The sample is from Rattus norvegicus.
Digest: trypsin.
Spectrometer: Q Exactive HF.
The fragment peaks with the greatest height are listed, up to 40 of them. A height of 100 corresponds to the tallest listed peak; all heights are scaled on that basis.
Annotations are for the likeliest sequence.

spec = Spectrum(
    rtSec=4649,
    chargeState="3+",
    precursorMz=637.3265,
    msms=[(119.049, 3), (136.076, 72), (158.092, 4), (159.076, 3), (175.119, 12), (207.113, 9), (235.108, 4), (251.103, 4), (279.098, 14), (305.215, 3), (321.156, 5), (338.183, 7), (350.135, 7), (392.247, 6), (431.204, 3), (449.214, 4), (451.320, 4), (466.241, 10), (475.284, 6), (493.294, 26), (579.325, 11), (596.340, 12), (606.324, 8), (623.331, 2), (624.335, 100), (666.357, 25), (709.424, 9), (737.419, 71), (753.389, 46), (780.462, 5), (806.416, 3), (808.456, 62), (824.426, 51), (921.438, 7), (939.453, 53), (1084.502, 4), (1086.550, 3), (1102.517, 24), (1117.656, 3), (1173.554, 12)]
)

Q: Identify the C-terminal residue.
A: R, that is, arginine.

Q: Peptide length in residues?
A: Residues: 14.

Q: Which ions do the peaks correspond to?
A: 136.076 imm Y, 158.092 y1-NH3, 159.076 int AS, 175.119 y1, 207.113 int AY-CO, 235.108 int AY, 251.103 int YD-CO, 279.098 int YD, 305.215 intact tag, 321.156 y2-NH3, 338.183 y2, 350.135 int AYD, 392.247 b1, 449.214 y3-NH3, 466.241 y3, 475.284 b2-H2O, 493.294 b2, 579.325 y4, 596.340 a3, 606.324 b3-H2O, 624.335 b3, 666.357 y5, 709.424 a4, 737.419 b4, 753.389 y6, 780.462 a5, 806.416 y7-H2O, 808.456 b5, 824.426 y7, 921.438 y8-H2O, 939.453 y8, 1084.502 y9-H2O, 1086.550 b7, 1102.517 y9, 1173.554 y10

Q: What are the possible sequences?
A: [TMTpro]-STMLAYDASSIQYR, 0.99

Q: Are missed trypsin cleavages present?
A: No, none.

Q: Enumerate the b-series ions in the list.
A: b1, b2, b3, b4, b5 and b7.

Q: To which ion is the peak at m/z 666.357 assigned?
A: mz=666.357; ion=y5; description=the last 5 residues (SIQYR), charge 1+

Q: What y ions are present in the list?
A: y1, y2, y3, y4, y5, y6, y7, y8, y9 and y10.